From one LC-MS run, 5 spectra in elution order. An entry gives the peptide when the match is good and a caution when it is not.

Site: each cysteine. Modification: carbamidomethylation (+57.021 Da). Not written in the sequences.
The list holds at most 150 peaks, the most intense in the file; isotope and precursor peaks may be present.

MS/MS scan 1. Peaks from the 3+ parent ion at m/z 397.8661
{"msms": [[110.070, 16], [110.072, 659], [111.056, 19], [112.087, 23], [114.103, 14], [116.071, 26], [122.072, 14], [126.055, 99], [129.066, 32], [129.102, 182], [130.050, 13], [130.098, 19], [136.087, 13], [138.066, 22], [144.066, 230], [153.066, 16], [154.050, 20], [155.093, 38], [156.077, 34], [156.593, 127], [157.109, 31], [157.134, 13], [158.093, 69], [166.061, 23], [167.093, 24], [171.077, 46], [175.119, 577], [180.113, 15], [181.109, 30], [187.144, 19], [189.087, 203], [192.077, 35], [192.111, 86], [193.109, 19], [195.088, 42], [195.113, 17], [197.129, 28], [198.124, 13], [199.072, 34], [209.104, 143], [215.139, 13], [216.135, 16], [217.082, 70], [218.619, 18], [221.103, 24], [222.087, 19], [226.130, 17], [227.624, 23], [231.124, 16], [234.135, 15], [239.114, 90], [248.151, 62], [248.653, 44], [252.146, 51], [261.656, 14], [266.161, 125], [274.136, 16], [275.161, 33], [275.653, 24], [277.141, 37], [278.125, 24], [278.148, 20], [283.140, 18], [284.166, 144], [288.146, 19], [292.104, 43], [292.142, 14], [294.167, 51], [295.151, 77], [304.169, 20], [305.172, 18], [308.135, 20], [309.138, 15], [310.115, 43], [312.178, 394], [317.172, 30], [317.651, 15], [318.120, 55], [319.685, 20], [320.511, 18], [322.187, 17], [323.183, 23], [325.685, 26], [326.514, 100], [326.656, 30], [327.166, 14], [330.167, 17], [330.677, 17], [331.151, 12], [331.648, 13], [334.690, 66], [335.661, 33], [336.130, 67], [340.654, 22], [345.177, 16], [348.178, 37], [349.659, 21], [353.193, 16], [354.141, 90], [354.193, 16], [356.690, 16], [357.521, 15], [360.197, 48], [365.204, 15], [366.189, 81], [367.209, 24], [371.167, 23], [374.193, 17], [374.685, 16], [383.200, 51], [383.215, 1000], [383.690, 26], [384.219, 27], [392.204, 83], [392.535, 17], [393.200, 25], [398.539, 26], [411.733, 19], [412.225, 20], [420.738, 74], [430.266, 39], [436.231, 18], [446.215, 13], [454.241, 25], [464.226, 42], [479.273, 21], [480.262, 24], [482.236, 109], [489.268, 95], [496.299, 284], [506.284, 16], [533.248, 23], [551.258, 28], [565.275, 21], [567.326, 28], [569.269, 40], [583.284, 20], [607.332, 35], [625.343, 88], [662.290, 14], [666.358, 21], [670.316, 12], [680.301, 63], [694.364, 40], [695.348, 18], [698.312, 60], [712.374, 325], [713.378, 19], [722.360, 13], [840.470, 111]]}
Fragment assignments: y2 = 284.166 | b4 = 464.226 | b5 = 565.275 | b5++ = 283.140 | b6 = 680.301 | b6++ = 340.654 | y1-H2O = 129.102 | b4-H2O = 446.215 | b5-H2O++ = 274.136 | b6-H2O = 662.290 | b6-H2O++ = 331.648 | a4 = 436.231 | imm. H = 110.072
Plausible peptides:
  KGMFTDDLHK 0.70

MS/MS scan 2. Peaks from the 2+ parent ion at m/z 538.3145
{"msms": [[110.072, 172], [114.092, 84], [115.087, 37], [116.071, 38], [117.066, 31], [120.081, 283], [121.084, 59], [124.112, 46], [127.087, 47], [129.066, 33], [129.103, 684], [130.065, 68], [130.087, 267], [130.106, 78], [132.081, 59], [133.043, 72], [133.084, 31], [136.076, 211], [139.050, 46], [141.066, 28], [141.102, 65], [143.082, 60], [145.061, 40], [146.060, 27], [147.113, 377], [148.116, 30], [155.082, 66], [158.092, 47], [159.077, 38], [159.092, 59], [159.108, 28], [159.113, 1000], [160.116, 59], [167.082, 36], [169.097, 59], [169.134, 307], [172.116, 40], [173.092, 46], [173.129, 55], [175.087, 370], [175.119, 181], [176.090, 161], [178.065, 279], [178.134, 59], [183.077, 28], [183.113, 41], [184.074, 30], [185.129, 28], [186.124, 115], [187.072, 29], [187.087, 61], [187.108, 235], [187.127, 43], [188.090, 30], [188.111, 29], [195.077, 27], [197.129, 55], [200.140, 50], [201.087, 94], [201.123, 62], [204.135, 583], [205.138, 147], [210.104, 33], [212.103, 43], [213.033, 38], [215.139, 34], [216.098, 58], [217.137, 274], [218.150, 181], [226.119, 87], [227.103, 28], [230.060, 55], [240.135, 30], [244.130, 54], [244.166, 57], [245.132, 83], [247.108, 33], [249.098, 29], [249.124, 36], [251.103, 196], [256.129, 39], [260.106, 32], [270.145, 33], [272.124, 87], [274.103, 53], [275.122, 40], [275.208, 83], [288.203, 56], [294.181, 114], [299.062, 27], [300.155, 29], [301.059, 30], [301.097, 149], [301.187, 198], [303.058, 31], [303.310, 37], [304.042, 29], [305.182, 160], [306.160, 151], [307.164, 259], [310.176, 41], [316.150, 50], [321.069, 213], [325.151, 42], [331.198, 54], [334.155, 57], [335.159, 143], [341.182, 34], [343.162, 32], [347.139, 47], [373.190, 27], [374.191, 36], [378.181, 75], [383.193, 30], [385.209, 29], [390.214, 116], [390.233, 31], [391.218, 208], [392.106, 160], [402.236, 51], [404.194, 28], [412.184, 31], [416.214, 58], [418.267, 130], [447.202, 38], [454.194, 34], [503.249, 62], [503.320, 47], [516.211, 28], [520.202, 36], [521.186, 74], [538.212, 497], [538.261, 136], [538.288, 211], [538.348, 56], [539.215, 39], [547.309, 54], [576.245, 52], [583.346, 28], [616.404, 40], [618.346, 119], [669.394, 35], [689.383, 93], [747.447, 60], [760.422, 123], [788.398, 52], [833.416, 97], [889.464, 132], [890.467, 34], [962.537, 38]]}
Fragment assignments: y1 = 147.113 | y2 = 275.208 | y3 = 390.233 | y4 = 503.320 | y5 = 616.404 | y6 = 747.447 | y8 = 962.537 | b2 = 201.123 | y1-H2O = 129.103 | y1-NH3 = 130.087 | b2-H2O = 183.113 | a2 = 173.129 | a3 = 301.187 | y1-H2O isotope = 130.106 | y1 isotope = 148.116
Plausible peptides:
  LSQMILDKK 0.90
From protein: 26S proteasome non-ATPase regulatory subunit 11 (Psmd11, Q8BG32)
Taxon: Mus musculus
Probably mixed in: SVEAAAELSAK (2+), giving b2 = 187.108 | y2 = 218.150 | y3 = 305.182 | b3 = 316.150 | y4 = 418.267 | y5 = 547.309 | y6 = 618.346 | y7 = 689.383 | y8 = 760.422 | y9 = 889.464

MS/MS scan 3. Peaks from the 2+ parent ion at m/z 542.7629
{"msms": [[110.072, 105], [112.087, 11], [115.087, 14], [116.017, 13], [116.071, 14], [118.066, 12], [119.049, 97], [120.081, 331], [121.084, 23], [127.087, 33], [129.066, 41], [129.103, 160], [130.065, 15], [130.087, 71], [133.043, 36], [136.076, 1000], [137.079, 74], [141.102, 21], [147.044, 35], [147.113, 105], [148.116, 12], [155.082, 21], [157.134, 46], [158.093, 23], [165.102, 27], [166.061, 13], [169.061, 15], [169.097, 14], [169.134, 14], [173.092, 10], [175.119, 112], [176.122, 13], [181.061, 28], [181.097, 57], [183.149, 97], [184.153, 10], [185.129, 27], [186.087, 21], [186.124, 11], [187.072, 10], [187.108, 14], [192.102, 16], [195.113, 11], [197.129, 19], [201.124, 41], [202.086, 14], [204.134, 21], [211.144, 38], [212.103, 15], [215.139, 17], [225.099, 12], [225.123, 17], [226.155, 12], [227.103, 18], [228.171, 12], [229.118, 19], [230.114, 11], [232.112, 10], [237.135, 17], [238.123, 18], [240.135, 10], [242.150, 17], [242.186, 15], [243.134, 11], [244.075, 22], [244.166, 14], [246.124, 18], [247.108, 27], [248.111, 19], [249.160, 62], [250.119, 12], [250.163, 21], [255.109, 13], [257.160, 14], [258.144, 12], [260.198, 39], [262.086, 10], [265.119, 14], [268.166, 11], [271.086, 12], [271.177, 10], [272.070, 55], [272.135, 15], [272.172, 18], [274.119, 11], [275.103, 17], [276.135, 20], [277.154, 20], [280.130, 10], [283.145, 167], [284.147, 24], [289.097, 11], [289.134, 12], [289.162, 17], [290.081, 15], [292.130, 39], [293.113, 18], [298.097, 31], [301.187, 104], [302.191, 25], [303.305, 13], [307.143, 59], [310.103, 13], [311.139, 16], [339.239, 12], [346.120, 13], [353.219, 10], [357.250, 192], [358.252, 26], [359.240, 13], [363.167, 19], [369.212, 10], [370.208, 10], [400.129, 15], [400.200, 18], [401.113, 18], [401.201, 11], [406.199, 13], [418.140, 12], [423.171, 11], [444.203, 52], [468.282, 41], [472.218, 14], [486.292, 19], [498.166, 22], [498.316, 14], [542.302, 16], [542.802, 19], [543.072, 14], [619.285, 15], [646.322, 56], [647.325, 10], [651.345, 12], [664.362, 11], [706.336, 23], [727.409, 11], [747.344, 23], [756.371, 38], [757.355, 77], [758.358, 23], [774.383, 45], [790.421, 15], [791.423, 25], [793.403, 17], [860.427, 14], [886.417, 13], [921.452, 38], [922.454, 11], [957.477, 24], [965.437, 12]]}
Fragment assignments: y1 = 147.113 | y2 = 260.198 | y3 = 357.250 | y4 = 486.292 | y5 = 646.322 | y6 = 774.383 | y7 = 921.452 | b2 = 311.139 | y1-H2O = 129.103 | y1-NH3 = 130.087 | y2-H2O = 242.186 | y3-H2O = 339.239 | y4-H2O = 468.282 | y6-H2O = 756.371 | y6-NH3 = 757.355 | a2 = 283.145 | internal-PL-CO = 183.149 | internal-PL = 211.144 | internal-EP = 227.103 | internal-CE-CO = 262.086 | internal-CE-H2O = 272.070 | internal-FQ = 276.135 | internal-QC = 289.097 | internal-CE = 290.081 | internal-QCE-H2O = 400.129 | internal-QCE = 418.140 | imm. F = 120.081 | imm. C(cam) = 133.043 | imm. Y = 136.076 | imm. F isotope = 121.084 | imm. Y isotope = 137.079 | y1 isotope = 148.116 | internal-PL-CO isotope = 184.153 | a2 isotope = 284.147 | y3 isotope = 358.252 | y5 isotope = 647.325 | y6-NH3 isotope = 758.358 | y7 isotope = 922.454
Plausible peptides:
  YFQCEPLK 0.99
From protein: CAP-Gly domain-containing linker protein 1 (Clip1, Q922J3)
Taxon: Mus musculus

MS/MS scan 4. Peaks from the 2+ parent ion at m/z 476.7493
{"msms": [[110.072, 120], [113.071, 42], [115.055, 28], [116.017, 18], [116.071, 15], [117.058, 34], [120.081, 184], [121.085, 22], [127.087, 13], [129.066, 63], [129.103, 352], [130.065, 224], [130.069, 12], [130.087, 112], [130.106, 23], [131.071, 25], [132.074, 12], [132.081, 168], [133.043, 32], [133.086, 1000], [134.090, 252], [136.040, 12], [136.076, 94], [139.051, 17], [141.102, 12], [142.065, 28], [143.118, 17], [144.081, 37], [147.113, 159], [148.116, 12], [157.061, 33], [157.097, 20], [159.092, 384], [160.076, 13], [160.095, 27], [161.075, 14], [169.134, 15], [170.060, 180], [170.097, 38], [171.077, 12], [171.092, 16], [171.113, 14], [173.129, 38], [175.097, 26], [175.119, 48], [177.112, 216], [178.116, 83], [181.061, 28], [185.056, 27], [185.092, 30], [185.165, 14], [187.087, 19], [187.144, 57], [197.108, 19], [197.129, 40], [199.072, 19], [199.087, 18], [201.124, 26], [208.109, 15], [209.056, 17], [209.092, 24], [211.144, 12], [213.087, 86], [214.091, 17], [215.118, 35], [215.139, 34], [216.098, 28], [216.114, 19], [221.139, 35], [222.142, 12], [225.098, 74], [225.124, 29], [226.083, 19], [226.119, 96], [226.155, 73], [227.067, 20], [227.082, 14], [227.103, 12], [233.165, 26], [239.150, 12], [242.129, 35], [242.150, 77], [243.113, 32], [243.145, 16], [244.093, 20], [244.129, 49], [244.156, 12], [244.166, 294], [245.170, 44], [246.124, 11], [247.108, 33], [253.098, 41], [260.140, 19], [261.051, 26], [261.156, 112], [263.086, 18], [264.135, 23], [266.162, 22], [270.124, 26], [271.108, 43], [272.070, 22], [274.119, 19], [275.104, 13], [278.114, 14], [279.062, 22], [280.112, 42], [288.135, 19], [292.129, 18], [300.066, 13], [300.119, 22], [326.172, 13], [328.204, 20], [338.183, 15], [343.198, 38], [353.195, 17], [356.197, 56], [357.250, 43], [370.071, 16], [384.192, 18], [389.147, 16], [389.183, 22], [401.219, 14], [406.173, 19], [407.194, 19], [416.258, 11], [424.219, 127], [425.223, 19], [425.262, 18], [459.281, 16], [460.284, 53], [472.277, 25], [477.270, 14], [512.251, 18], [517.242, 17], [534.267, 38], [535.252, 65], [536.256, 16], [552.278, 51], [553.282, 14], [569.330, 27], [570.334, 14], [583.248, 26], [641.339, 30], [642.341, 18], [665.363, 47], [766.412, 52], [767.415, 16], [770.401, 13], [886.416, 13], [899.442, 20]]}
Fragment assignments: y1 = 147.113 | y2 = 261.156 | y3 = 424.219 | y4 = 552.278 | y5 = 665.363 | y6 = 766.412 | b2 = 288.135 | b3 = 401.219 | y1-H2O = 129.103 | y1-NH3 = 130.087 | y2-H2O = 243.145 | y2-NH3 = 244.129 | y3-NH3 = 407.194 | y4-H2O = 534.267 | y4-NH3 = 535.252 | b2-H2O = 270.124 | b4-NH3 = 512.251 | a2 = 260.140 | internal-TIQ = 343.198 | internal-QYN = 406.173 | imm. Y = 136.076 | imm. W = 159.092 | y1 isotope = 148.116 | imm. W isotope = 160.095 | y3 isotope = 425.223 | y4-NH3 isotope = 536.256 | y4 isotope = 553.282 | y6 isotope = 767.415
Plausible peptides:
  WTIQYNK 0.99
From protein: C-1-tetrahydrofolate synthase, cytoplasmic (Mthfd1, Q922D8)
Taxon: Mus musculus

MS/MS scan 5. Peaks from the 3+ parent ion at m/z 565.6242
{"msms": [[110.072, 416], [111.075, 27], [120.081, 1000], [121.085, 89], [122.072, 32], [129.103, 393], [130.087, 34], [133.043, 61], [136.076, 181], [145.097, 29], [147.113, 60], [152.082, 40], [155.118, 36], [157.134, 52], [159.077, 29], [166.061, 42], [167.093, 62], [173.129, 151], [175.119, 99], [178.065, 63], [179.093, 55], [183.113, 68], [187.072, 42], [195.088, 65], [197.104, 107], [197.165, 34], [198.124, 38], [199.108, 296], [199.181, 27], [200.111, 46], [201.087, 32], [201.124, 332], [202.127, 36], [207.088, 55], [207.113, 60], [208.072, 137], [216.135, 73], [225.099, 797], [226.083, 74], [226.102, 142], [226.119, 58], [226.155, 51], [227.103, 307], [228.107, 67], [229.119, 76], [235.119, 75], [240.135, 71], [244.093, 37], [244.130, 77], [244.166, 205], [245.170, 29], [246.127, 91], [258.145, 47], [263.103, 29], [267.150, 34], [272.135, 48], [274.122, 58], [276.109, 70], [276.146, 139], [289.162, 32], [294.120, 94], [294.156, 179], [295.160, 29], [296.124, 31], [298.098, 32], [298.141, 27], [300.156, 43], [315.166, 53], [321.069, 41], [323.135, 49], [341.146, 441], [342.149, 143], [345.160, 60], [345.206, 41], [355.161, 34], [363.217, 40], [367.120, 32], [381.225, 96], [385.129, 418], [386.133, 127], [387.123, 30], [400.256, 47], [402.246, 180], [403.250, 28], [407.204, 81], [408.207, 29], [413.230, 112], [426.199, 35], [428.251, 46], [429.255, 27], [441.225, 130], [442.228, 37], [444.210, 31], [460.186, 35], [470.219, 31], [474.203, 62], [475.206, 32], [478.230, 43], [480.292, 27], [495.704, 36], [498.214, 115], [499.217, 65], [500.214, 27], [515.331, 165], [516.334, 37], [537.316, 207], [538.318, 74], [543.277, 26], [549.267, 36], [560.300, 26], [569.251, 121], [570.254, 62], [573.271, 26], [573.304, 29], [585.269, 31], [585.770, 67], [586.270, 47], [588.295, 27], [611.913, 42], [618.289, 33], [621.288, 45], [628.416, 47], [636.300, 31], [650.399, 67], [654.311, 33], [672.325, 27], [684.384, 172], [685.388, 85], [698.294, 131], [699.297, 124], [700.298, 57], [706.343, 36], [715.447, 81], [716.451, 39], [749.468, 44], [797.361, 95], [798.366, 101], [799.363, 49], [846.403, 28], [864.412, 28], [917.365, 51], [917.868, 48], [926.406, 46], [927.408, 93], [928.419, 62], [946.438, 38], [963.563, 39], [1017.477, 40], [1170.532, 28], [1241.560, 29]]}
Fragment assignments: y1 = 147.113 | y2 = 244.166 | y3 = 381.225 | y4 = 480.292 | y5 = 537.316 | y6 = 684.384 | b2 = 229.119 | b6 = 706.343 | b8 = 864.412 | y1-H2O = 129.103 | y1-NH3 = 130.087 | y2-H2O = 226.155 | y3-H2O = 363.217 | b3-H2O = 298.141 | b5-H2O = 573.304 | b6-NH3++ = 345.160 | b8-H2O = 846.403 | a2 = 201.124 | internal-GVH = 294.156 | internal-FGVH = 441.225 | internal-SKFD = 478.230 | imm. H = 110.072 | imm. F = 120.081 | imm. H isotope = 111.075 | imm. F isotope = 121.085 | a2 isotope = 202.127 | y2 isotope = 245.170 | internal-GVH isotope = 295.160 | internal-FGVH isotope = 442.228 | y5 isotope = 538.318 | y6 isotope = 685.388
Plausible peptides:
  DLSKFDASFFGVHPK 0.99
From protein: Fatty acid synthase (Fasn, P19096)
Taxon: Mus musculus

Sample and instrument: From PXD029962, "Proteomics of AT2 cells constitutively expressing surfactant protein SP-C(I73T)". The sample was sourced from Mus musculus. The sample: strain: C57BL/6J; material: isolated lung alveolar type 2 cells; genotype: Sftpc I73T knock-in with Emc3 deletion in AT2 cells (I73T/CreERT;Emc3 flox/flox). Digestion enzyme: trypsin. Note that the data were acquired on Q Exactive HF with HCD fragmentation.